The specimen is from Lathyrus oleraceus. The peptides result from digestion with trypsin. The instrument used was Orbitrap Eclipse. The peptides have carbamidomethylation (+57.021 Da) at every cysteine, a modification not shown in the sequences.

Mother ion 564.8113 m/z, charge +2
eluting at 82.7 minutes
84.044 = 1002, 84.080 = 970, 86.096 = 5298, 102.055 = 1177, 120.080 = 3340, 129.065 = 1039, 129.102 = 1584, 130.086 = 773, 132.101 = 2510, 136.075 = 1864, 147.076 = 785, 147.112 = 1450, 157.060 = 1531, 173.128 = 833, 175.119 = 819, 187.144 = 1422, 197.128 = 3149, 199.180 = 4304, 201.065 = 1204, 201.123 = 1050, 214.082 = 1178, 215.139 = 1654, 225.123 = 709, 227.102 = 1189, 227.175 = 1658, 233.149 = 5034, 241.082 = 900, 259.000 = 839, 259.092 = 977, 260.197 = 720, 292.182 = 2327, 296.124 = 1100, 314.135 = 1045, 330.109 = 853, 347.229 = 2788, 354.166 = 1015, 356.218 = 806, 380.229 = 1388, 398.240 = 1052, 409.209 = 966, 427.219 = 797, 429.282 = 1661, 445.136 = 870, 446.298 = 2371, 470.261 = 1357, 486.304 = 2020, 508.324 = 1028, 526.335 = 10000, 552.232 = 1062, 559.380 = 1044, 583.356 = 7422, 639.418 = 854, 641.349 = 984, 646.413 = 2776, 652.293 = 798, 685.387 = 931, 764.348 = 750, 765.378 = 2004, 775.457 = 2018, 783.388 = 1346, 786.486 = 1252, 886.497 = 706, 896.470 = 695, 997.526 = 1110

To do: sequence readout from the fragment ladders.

The neutral mass of the precursor (m/z 564.8113, 2+) is 1127.608 Da.

For the y series, read from the C-terminus and start from water plus a proton (19.018):
y1 147.112: +128.094 = K
y2 260.197: +113.085 = L/I
y3 347.229: +87.032 = S
y4 446.298: +99.069 = V
y5 559.380: +113.082 = L/I
y6 646.413: +87.033 = S
y7 775.457: +129.044 = E
Intact peptide (MH+) less the final y ion: 353.16 = a stretch that the mass alone does not identify

The b series goes from the N-terminus, and its starting value is a proton (1.007):
b? 225.123: +224.116 = a stretch that the mass alone does not identify
b? 354.166: +129.043 = E

Result: <224.116>EESLVSLK, incomplete where a mass is shown. Mass does not tell L from I, so L stands for either.

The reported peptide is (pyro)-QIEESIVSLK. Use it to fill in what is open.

224.116: (pyro)-QI, 224.116 by calculation
The whole peptide comes to 1127.607 Da, against 1127.608 measured.

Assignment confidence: 99%
Fragment ions: Imm-L/I at 86.096 | a2 at 197.128 | y3 at 347.229 | y6 at 646.413 | y4 at 446.298 | y7 at 775.457 | y1-H2O at 129.102 | y1 at 147.112 | Imm-E at 102.055 | b5-H2O at 552.232 | y5 at 559.380 | b3 at 354.166 | a1 at 84.044 | Imm-K-NH3 at 84.080 | y1-NH3 at 130.086 | y2 at 260.197 | b2 at 225.123